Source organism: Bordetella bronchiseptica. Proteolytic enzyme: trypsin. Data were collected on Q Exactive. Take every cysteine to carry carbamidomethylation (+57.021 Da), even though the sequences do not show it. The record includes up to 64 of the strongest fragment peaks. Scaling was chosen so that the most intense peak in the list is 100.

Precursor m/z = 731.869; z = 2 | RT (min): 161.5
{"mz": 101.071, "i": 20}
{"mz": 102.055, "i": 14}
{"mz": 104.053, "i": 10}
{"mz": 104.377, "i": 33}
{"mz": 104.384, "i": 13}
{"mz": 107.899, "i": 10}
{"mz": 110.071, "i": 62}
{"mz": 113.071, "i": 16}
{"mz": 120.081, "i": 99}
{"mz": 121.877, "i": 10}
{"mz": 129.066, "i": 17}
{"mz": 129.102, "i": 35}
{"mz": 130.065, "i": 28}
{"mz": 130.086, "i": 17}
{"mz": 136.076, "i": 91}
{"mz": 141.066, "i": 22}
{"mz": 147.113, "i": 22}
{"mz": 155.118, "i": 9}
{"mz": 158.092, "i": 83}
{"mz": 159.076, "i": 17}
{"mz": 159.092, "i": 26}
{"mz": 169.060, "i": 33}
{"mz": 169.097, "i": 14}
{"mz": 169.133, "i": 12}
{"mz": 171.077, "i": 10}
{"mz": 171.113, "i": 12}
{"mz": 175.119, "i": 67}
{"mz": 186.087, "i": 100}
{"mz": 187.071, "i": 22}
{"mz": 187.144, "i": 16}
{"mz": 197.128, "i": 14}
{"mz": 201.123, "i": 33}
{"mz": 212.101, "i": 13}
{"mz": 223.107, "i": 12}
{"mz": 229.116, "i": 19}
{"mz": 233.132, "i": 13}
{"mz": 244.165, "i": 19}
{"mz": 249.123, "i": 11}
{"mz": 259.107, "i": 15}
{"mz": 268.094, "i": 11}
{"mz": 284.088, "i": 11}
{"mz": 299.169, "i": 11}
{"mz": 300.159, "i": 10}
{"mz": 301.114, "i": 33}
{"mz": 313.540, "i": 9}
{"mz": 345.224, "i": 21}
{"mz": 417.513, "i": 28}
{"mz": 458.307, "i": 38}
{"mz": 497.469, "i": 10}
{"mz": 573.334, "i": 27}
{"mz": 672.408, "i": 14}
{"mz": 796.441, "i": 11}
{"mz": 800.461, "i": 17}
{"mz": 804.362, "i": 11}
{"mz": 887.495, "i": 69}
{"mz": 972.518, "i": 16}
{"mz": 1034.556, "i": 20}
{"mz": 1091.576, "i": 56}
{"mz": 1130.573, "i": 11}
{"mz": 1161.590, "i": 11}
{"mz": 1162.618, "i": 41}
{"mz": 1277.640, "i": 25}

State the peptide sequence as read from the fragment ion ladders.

Precursor neutral mass is 1461.723 Da (m/z 731.869, charge state 2+).

y ladder (C-terminus first), start = water + proton (19.018):
y1 175.119: +156.101 = R
y3 345.224: +170.105 = a gap, perhaps A + V, or G + L/I
y4 458.307: +113.083 = L/I
y5 573.334: +115.027 = D
y6 672.408: +99.074 = V
y7 800.461: +128.053 = Q
y8 887.495: +87.034 = S
y9 1034.556: +147.061 = F
y10 1091.576: +57.020 = G
y11 1162.618: +71.042 = A
y12 1277.640: +115.022 = D
Whole peptide (MH+) minus the last y ion: 185.09 = a gap, perhaps A + N, or G + Q

The b ladder begins at 1.007 (a proton) and is read from the N-terminus:
b2 186.087: +185.080 = a gap, perhaps A + N, or G + Q
b3 301.114: +115.027 = D

Together the steps give {185.080}DAGFSQVDL{170.105}R, with each open stretch written as its mass. L stands for leucine or isoleucine, which have the same mass.

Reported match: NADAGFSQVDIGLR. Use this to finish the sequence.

- NA: calculated 185.080, observed 185.080
- GL: calculated 170.106, observed 170.105
Calculated mass 1461.721 Da; observed 1461.723 Da.

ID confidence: very high, 99%
Peaks accounted for:
| m/z | ion |
|---|---|
| 175.119 | y1 |
| 345.224 | y3 |
| 458.307 | y4 |
| 573.334 | y5 |
| 672.408 | y6 |
| 800.461 | y7 |
| 887.495 | y8 |
| 1034.556 | y9 |
| 1091.576 | y10 |
| 1162.618 | y11 |
| 1277.640 | y12 |
| 186.087 | b2 |
| 301.114 | b3 |
| 169.060 | b2-NH3 |
| 284.088 | b3-NH3 |
| 158.092 | a2 |
| 129.066 | int. AG |
| 159.076 | int. AD-CO |
| 171.113 | int. IG |
| 187.071 | int. AD |
| 201.123 | int. DI-CO |
| 229.116 | int. DI |
| 101.071 | imm. Q |
| 120.081 | imm. F |